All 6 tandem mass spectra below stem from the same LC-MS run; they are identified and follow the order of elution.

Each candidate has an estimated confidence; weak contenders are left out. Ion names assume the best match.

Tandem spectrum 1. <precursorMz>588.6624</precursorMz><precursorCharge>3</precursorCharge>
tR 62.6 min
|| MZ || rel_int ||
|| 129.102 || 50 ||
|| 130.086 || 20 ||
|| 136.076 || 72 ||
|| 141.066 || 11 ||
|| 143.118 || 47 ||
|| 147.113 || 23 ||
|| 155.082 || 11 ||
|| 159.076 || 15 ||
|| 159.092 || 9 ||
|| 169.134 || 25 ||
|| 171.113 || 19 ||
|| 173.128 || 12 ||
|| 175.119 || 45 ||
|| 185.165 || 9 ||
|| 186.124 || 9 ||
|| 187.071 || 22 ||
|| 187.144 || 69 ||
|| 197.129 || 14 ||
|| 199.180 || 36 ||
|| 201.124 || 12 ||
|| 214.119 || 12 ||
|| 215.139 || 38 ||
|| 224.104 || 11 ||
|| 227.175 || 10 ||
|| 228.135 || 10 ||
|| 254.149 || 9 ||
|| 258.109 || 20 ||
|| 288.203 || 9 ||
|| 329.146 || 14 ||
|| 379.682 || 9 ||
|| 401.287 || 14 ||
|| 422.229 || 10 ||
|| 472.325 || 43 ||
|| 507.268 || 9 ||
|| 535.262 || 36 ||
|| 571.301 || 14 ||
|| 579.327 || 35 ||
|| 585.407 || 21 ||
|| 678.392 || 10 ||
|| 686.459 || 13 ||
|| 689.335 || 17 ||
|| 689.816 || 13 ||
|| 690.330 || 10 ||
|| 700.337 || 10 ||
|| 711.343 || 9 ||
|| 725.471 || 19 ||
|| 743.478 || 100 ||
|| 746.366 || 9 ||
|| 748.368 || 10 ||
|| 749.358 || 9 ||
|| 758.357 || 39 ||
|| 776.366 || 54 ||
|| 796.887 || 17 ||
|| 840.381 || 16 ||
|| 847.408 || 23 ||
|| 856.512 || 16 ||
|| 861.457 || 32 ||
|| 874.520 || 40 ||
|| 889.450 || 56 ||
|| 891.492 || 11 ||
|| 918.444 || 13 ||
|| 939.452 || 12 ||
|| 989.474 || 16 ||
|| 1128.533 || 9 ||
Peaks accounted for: y1 +R at 175.119, y2 +L at 288.203, y3 +L at 401.287, y4 +A at 472.325, y5 +L at 585.407, y6 +T at 686.459, y7 +G at 743.478, y8 +M at 874.520, b4 at 535.262, b6 +PG at 689.335, b7 +S at 776.366, b8 +L at 889.450, y7-H2O at 725.471, y8-H2O at 856.512, b7-H2O at 758.357, b7-H2O^2 at 379.682, a4 at 507.268, a7 at 748.368, a8 at 861.457, int. GT-H2O at 141.066, int. PG at 155.082, int. GT at 159.076, int. SL-CO at 173.128, int. TL-CO at 187.144, int. TL-H2O at 197.129, int. LL-CO at 199.180, int. SL at 201.124, int. TL at 215.139, int. LL at 227.175, Imm-Y at 136.076
Likeliest peptide: RQSYPGSLMGTLALLR via the M+1 peak
ID confidence: confident
PTMs: none | Residues whose order the peaks leave open: R1-Y4, P5-G6

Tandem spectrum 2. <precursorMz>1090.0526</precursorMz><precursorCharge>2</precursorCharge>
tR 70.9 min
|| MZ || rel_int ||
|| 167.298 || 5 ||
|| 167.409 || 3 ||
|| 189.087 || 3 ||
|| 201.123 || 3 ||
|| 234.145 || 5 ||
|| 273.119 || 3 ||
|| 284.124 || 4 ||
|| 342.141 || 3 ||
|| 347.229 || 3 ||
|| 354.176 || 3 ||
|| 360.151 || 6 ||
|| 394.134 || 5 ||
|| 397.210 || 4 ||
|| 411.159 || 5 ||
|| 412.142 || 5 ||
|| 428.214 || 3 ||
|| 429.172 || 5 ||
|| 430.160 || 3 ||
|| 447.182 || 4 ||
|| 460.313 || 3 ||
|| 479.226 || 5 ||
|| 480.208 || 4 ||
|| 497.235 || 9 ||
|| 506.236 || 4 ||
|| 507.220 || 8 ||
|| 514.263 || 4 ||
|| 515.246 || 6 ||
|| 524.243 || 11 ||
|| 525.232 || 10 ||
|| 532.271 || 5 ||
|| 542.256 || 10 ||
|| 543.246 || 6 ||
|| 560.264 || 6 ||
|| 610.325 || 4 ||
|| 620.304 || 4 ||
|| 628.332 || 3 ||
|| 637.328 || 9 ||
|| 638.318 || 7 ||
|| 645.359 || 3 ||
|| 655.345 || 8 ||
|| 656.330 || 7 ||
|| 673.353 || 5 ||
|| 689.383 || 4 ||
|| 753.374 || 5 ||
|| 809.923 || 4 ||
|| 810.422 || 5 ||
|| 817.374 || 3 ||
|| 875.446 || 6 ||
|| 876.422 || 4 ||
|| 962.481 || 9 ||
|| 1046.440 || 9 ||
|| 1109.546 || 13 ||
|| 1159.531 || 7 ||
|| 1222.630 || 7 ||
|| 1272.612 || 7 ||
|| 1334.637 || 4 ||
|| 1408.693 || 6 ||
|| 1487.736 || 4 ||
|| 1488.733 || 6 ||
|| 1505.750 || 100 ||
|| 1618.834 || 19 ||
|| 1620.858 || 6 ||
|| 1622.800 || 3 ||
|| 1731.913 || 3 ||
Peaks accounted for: y2 +SK at 234.145, y3 +L at 347.229, y4 +I at 460.313, y6 +ND at 689.383, y8 +GE at 875.446, y9 +S at 962.481, y10 +F at 1109.546, y11 +I at 1222.630, y13 +GE at 1408.693, y14 +P at 1505.750, y14^2 at 753.374, y15 +L at 1618.834, y15^2 at 809.923, y16 +I at 1731.913, b2 +ST at 189.087, b4 +GN at 360.151, b5 +S at 447.182, b6 +I at 560.264, b7 +L at 673.353, y12-NH3 at 1334.637, y14-H2O at 1487.736, y14-NH3 at 1488.733, b4-H2O at 342.141, b5-H2O at 429.172, b5-NH3 at 430.160, b6-H2O at 542.256, b6-NH3 at 543.246, b7-H2O at 655.345, b7-NH3 at 656.330, a6 at 532.271, a7 at 645.359, int. SI at 201.123, int. TGN at 273.119, int. PGE at 284.124, int. LPGE at 397.210, y15^2 M+1 at 810.422
Likeliest peptide: STGNSILPGEIFSGENDILSK via the M+1 peak
ID confidence: confident
PTMs: none | Residues whose order the peaks leave open: S1-T2, G3-N4, G9-E10, G14-E15, N16-D17, S20-K21

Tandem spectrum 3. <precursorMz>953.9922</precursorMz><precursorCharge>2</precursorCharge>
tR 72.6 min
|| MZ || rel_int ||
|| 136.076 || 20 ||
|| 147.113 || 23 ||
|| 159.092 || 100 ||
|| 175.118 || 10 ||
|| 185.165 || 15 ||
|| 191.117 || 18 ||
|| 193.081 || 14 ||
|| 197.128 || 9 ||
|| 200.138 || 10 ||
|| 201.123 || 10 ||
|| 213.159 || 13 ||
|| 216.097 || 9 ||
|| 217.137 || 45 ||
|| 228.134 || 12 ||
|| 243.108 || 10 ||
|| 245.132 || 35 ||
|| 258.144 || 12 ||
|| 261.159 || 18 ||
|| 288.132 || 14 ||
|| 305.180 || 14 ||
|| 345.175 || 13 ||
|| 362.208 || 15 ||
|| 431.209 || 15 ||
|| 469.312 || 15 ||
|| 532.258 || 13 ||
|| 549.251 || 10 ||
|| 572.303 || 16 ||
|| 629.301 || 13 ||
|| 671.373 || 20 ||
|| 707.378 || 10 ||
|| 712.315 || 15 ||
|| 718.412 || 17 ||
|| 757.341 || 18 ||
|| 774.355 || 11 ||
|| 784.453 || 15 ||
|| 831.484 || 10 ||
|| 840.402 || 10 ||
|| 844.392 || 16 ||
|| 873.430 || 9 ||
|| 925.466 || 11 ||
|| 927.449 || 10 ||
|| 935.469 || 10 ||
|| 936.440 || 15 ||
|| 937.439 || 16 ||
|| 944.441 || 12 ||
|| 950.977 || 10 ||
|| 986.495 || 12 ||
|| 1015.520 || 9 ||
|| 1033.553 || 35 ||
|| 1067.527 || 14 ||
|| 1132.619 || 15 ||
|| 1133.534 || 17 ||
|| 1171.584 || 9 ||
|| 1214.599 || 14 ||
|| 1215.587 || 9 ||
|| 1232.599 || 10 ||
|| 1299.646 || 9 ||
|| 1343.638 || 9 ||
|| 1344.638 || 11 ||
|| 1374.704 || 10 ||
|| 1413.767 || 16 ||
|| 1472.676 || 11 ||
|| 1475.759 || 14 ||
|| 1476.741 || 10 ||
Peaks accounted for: y2 +SS at 193.081, y7 at 718.412, y8 +L at 831.484, y10 +SD at 1033.553, y11 +V at 1132.619, y13 +NQ at 1374.704, y14 +T at 1475.759, b2 +ML at 245.132, b3 +W at 431.209, b4 +T at 532.258, b6 +NQ at 774.355, b7 +V at 873.430, y4-H2O at 345.175, y6-H2O at 572.303, b6-NH3 at 757.341, b11-NH3 at 1299.646, a2 at 217.137, int. VL-CO at 185.165, int. QV-CO at 200.138, int. VL at 213.159, int. TN at 216.097, int. QV at 228.134, int. NQ at 243.108, int. LGS at 258.144, int. WT at 288.132, int. LKQV at 469.312, Imm-W at 159.092
Likeliest peptide: MLWTNQVSDLKQVLGSS via the M+1 peak
ID confidence: confident
PTMs: none | Residues whose order the peaks leave open: M1-L2, N5-Q6, S8-D9, K11-G15

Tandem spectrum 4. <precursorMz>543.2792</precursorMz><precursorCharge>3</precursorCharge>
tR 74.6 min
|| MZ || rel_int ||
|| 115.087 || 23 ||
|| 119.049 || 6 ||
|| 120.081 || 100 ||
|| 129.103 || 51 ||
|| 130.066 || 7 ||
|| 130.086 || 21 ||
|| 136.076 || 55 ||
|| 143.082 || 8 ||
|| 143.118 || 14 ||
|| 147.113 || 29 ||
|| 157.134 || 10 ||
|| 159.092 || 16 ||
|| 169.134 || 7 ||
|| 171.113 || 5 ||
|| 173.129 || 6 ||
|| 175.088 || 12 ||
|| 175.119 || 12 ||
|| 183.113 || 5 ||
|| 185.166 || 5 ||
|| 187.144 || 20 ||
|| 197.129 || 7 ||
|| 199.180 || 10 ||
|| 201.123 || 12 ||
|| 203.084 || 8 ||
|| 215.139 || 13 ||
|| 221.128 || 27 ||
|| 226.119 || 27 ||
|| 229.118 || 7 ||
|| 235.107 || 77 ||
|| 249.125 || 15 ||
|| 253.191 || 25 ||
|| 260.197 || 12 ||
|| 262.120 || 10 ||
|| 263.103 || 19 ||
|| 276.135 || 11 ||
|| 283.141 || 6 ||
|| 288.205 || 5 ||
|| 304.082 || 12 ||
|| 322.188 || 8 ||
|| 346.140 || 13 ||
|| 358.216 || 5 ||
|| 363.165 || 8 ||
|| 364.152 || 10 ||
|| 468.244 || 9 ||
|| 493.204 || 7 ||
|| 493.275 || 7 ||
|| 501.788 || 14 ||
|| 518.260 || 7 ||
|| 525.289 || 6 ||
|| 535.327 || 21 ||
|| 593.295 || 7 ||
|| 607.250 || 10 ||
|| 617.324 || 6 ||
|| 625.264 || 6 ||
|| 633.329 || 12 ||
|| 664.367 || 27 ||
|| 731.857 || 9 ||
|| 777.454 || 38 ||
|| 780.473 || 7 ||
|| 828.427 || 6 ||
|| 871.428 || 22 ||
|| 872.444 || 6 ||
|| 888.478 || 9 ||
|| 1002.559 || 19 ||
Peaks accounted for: y1 +K at 147.113, y2 +I at 260.197, y5 +GFA at 535.327, y6 +E at 664.367, y7 +L at 777.454, y9 +PQ at 1002.559, y9^2 at 501.788, b2 +DF at 263.103, b3 +T at 364.152, b5 +FN at 625.264, y1-H2O at 129.103, y1-NH3 at 130.086, y8-NH3 at 888.478, y9-NH3^2 at 493.275, b3-H2O at 346.140, b4-H2O at 493.204, b5-H2O at 607.250, a2 at 235.107, int. FT-CO at 221.128, int. PQ at 226.119, int. FT at 249.125, int. FN at 262.120, int. GFA at 276.135, int. TFN at 363.165, int. PQLE at 468.244, Imm-F at 120.081
Likeliest peptide: DFTFNPQLEGFAIK via the M+1 peak
ID confidence: confident
PTMs: none | Residues whose order the peaks leave open: D1-F2, F4-N5, P6-Q7, G10-A12

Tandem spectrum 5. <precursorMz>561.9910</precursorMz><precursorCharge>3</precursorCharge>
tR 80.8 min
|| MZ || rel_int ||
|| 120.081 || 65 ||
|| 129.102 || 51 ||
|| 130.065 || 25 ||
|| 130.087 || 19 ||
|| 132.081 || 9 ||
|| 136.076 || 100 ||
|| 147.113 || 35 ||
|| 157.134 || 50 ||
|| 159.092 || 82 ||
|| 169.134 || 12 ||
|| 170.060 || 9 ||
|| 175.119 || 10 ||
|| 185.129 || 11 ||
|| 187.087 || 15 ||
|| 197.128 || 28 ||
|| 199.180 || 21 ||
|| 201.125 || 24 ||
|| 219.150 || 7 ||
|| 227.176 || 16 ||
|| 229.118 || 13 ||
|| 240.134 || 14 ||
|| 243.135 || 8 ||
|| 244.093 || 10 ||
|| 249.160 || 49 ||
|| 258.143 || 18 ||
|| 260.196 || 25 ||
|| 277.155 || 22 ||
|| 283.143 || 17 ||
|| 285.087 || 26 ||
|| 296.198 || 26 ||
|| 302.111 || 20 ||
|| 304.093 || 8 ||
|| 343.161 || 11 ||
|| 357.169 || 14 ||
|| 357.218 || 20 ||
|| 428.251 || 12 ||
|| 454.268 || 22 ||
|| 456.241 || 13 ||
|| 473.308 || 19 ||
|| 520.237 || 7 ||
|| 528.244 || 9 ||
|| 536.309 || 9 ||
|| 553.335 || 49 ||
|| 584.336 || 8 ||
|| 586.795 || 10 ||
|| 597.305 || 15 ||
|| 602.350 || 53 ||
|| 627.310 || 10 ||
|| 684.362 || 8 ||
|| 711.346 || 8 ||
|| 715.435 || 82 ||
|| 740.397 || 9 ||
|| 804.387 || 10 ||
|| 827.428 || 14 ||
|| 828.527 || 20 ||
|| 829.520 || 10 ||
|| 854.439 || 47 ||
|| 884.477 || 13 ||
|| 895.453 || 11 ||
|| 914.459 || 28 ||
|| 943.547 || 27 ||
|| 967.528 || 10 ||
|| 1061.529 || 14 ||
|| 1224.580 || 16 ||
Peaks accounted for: y1 +K at 147.113, y2 +L at 260.196, y4 +NV at 473.308, y5 +E at 602.350, y6 +L at 715.435, y7 +I at 828.527, y8 +D at 943.547, b2 +KE at 258.143, b4 +PV at 454.268, b5 +V at 553.335, b7 +WD at 854.439, b8 +I at 967.528, y1-H2O at 129.102, y1-NH3 at 130.087, y5-H2O at 584.336, b2-H2O at 240.134, b5-NH3 at 536.309, int. PVV at 296.198, int. ENV at 343.161, int. PVVWD at 597.305, Imm-W at 159.092
Likeliest peptide: KEPVVWDILENVLK via the M+2 peak
ID confidence: confident
PTMs: none | Residues whose order the peaks leave open: K1-E2, P3-V4, N11-V12

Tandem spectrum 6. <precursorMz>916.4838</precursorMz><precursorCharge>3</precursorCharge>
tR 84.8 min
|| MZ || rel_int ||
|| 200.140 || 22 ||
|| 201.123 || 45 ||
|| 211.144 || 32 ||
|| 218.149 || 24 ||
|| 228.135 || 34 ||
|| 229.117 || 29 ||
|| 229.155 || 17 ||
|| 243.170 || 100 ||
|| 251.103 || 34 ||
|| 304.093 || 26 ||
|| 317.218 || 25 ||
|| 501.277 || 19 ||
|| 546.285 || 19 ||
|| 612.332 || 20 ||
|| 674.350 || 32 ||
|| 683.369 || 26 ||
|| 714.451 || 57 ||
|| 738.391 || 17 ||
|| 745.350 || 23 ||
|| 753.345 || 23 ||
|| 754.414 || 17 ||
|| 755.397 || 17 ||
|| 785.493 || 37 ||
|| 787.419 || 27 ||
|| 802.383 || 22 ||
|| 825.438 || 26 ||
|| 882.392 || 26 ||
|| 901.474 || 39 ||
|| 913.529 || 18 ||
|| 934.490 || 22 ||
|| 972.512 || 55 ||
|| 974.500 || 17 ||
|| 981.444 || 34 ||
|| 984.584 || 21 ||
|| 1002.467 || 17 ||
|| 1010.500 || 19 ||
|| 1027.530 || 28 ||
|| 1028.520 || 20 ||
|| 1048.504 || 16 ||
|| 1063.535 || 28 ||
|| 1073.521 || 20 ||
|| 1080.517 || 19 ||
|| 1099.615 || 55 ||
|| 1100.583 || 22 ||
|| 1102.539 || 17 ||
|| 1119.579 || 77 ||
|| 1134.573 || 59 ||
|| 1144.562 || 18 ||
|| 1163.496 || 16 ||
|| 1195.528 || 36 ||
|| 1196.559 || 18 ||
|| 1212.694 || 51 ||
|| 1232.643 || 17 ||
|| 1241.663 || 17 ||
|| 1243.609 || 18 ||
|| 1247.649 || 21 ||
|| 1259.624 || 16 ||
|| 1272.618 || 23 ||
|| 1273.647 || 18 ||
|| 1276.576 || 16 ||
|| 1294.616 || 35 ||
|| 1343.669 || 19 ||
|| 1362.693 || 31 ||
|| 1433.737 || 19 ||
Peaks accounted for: y2 +AK at 218.149, y3 +V at 317.218, y8 at 714.451, y9 +A at 785.493, y10 +Q at 913.529, y11 +A at 984.584, y12 +D at 1099.615, y13 +I at 1212.694, b6 at 612.332, b7 +A at 683.369, b8 +A at 754.414, b9 +A at 825.438, b13 at 1272.618, y2-H2O at 200.140, y2-NH3 at 201.123, int. GGL at 228.135
Likeliest peptide: AAIEQVAAAQGFDYVIDAQAGGGLIVAK via the M+1 peak
ID confidence: fairly confident
PTMs: none | Residues whose order the peaks leave open: A1-V6, Q10-D13, Y14-V15, G21-I25, A27-K28

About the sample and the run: Source species: Maribacter sp. MAR_2009_72. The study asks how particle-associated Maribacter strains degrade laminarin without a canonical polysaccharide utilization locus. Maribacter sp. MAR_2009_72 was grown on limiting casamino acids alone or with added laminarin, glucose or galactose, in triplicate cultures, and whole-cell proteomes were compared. Conditions of this sample: strain: MAR_2009_72 (DSM 29384); material: cells; medium: HaHa_100V with 0.3 g/L casamino acids; treatment: galactose; dose: 2 g/L; time: harvest at OD600 0.25. Digestion was done with trypsin. Peptides were fragmented with HCD and the spectra were recorded on Q Exactive HF.